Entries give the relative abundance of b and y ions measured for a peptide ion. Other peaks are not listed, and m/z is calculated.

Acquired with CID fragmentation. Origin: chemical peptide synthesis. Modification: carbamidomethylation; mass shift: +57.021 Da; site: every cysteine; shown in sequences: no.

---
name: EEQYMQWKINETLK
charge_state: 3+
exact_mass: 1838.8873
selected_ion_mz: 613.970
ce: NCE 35
mz: [181.126,245.647,259.092,260.197,302.669,359.211,361.245,387.151,423.258,490.287,516.298,550.214,562.247,580.327,604.330,645.847,717.414,727.379,791.408,809.313,847.398,995.393,1031.588,1123.488]
intensity: [1,1,12,4,4,13,11,3,135,20,292,12,3,710,167,999,90,832,195,6,6,6,3,1]
ion: ["y3 2+","y4 2+","b2","y2","y5 2+","y6 2+","y3","b3","y7 2+","y4","y8 2+","b4","b8 2+","y9 2+","y5","y10 2+","y6","y11 2+","y12 2+","b6","b13 2+","b7","y8","b8"]

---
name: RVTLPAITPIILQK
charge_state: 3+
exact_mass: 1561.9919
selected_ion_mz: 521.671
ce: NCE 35
mz: [251.173,256.177,275.171,284.184,319.703,356.242,357.224,376.245,388.255,406.766,426.769,463.308,470.309,475.295,498.826,501.340,531.837,547.353,567.361,588.379,603.895,614.424,638.398,644.921,654.419,708.951,711.476,751.482,812.524,852.530,925.608,996.645,1062.667,1093.698,1175.751]
intensity: [1,1,11,29,53,693,35,352,27,530,999,67,56,9,1,55,11,23,1,55,2,32,315,61,1,105,918,338,244,231,19,5,3,1,1]
ion: ["y4 2+","b2","y2","b5 2+","b6 2+","y6 2+","b3","b7 2+","y3","y7 2+","b8 2+","y8 2+","b4","b9 2+","y9 2+","y4","b10 2+","y10 2+","b5","b11 2+","y11 2+","y5","b6","b12 2+","y12 2+","b13 2+","y6","b7","y7","b8","y8","y9","b10","y10","b11"]

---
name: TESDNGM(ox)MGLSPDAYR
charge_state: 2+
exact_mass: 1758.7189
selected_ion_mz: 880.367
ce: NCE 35
mz: [318.130,338.182,409.219,433.157,439.722,505.242,524.246,547.199,604.221,607.271,621.299,664.292,708.331,721.806,751.256,765.322,821.415,878.437,882.297,939.318,1009.477,1052.402,1139.434,1156.513,1213.534,1236.487,1327.577,1351.514,1422.551,1442.604,1529.636,1585.615]
intensity: [7,36,115,34,3,14,31,23,19,6,906,22,999,5,39,228,86,5,1,27,194,215,234,33,90,4,75,40,31,18,17,39]
ion: ["b3","y2","y3","b4","y8 2+","y9 2+","y4","b5","b6","y11 2+","y5","y12 2+","y6","y13 2+","b7","y14 2+","y7","y8","b8","b9","y9","b10","b11","y10","y11","b12","y12","b13","b14","y13","y14","b15"]

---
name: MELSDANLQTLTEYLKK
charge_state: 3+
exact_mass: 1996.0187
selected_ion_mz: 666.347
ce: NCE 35
mz: [261.090,275.208,276.181,340.703,374.174,388.292,391.226,461.206,498.292,551.355,562.322,576.233,647.271,675.885,680.398,711.404,761.313,768.917,781.445,812.433,868.975,874.398,894.529,925.964,933.496,995.577,1002.456,1103.504,1123.636,1236.720,1350.763]
intensity: [137,2,1,2,46,2,4,11,27,8,4,8,11,15,7,49,6,86,5,394,999,9,7,23,218,5,1,1,4,1,1]
ion: ["b2","y2","y4 2+","y5 2+","b3","y3","y6 2+","b4","y8 2+","y4","y9 2+","b5","b6","y11 2+","y5","y12 2+","b7","y13 2+","y6","y14 2+","y15 2+","b8","y7","b16 2+","y16 2+","y8","b9","b10","y9","y10","y11"]

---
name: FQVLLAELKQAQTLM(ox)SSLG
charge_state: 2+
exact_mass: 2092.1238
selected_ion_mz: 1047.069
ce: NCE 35
mz: [363.187,375.203,488.287,510.223,521.818,590.306,601.371,621.366,623.307,672.408,685.396,711.369,724.355,735.919,746.887,792.461,801.451,803.429,852.413,859.971,865.979,909.495,909.506,914.535,923.450,953.011,973.535,1051.509,1170.688,1179.604,1241.725,1292.688,1369.784,1421.730,1470.832,1492.768,1583.916,1605.852,1718.936,1730.951,1905.015]
intensity: [34,32,46,225,2,25,117,17,159,97,41,13,253,41,37,167,260,64,366,38,835,444,444,571,215,441,108,6,208,331,794,177,999,120,303,116,552,49,38,87,2]
ion: ["y4","b3","b4","y5","b9 2+","y11 2+","b5","b11 2+","y6","b6","b12 2+","y13 2+","y7","b13 2+","y14 2+","b14 2+","b7","y15 2+","y8","y16 2+","b15 2+","b16 2+","y17 2+","b8","y9","b17 2+","y18 2+","y10","b10","y11","b11","y12","b12","y13","b13","y14","b14","y15","y16","b15","b17"]

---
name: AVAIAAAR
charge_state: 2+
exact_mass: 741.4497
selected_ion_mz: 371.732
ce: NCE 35
mz: [171.113,175.119,242.150,246.156,251.161,286.679,317.193,336.214,355.234,388.230,426.271,497.308,501.314,568.345,572.352,671.420]
intensity: [365,14,151,45,2,71,140,8,283,444,122,40,219,13,999,2]
ion: ["b2","y1","b3","y2","y5 2+","y6 2+","y3","y7 2+","b4","y4","b5","b6","y5","b7","y6","y7"]